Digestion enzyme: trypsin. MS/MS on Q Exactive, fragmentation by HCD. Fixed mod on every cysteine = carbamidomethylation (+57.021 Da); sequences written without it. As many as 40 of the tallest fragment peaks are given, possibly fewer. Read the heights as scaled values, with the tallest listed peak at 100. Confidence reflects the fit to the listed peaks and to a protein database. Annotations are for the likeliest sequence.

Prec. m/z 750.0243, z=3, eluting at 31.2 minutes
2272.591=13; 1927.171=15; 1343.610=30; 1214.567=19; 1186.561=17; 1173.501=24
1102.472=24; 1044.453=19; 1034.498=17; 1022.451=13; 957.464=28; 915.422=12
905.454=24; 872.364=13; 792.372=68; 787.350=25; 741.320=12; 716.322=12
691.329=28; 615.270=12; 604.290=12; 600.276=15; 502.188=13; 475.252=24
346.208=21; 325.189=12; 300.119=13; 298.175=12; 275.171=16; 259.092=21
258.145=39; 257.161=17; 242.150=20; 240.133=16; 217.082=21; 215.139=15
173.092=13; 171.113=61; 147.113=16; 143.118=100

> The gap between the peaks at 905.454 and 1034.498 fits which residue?
That is a gap of 129.044, so it matches glutamate (E) (residue mass 129.043).

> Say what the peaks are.
- a2, 143.118
- y1, 147.113
- b2, 171.113
- internal-AT, 173.092
- internal-TL, 215.139
- internal-SE, 217.082
- b3, 242.150
- y2-H2O, 257.161
- y2-NH3, 258.145
- internal-EE, 259.092
- y2, 275.171
- b4-H2O, 325.189
- y3, 346.208
- y4, 475.252
- internal-DRDD, 502.188
- y5, 604.290
- y6, 691.329
- y7, 792.372
- y8, 905.454
- b9, 957.464
- y9, 1034.498
- b11, 1214.567
- b12, 1343.610

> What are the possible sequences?
GLATLDRDDQEEITSEEAQK (confidence 99%)